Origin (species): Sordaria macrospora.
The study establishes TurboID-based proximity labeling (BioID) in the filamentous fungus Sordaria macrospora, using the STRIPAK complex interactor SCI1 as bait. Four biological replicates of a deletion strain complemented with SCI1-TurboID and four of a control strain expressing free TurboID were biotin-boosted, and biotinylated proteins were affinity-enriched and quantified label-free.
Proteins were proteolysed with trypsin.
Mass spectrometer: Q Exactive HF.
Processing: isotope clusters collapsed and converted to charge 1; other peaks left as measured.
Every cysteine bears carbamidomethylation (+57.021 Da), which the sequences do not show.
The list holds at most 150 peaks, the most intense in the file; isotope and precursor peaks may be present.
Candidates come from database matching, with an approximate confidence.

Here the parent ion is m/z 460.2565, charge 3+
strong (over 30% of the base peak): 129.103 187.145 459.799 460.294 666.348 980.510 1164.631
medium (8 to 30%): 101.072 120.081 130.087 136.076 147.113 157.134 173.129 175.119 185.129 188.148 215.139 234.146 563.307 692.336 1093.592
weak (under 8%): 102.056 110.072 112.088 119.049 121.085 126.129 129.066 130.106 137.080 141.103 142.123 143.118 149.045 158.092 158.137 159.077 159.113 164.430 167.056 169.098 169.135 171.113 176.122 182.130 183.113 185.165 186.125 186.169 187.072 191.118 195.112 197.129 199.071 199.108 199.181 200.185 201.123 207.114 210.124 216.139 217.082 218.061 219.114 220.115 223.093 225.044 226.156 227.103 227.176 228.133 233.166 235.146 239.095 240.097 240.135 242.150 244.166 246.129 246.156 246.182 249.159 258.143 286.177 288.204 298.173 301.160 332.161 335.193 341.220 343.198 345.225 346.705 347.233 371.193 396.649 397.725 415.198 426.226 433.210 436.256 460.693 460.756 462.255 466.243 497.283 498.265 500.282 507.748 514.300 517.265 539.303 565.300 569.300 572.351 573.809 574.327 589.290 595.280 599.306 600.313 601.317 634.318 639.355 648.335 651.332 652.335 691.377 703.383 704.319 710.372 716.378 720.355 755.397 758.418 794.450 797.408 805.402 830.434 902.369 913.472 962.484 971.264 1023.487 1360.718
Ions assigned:
m/z 147.11: y1+ +K
m/z 234.15: y2+ +S
m/z 335.19: y3+ +T
m/z 569.30: y5+ +AY
m/z 666.35: y6+ +P
m/z 794.45: y7+ +K
m/z 397.73: y7++
m/z 980.51: y9+ +GE
m/z 1093.59: y10+ +L
m/z 1164.63: y11+ +A
m/z 639.36: y12++ +L
m/z 215.14: b2+ +TL
m/z 286.18: b3+ +A
m/z 129.10: y1-H2O+
m/z 130.09: y1-NH3+
m/z 648.34: y6-H2O+
m/z 573.81: y11-H2O++
m/z 197.13: b2-H2O+
m/z 187.15: a2+
m/z 141.10: internal-PA-CO
m/z 143.12: internal-LG-CO
m/z 157.13: internal-LA-CO
m/z 159.08: internal-GE-CO
m/z 169.10: internal-PA
m/z 171.11: internal-LG
m/z 185.13: internal-LA
m/z 187.07: internal-GE
m/z 226.16: internal-KP
m/z 240.14: internal-EK-H2O
m/z 242.15: internal-ALG
m/z 258.14: internal-EK
m/z 332.16: internal-PAY
m/z 371.19: internal-ALGE
m/z 433.21: internal-PAYT
m/z 102.06: imm. E
m/z 136.08: imm. Y
m/z 130.11: y1-H2O+ isotope
m/z 137.08: imm. Y isotope
m/z 158.14: internal-LA-CO isotope
m/z 188.15: a2+ isotope
Leading candidate: TLALGEKPAYTSK, high, 99%
PTMs: none
Formula: C62H103N15O20
Intensity explained: 60%
Cleavages seen: 10 of 12
Protein: FmHP protein (SMACR_07840, A0A8S8ZLP4)
Order not fixed by the main ion series: G5-E6, A9-Y10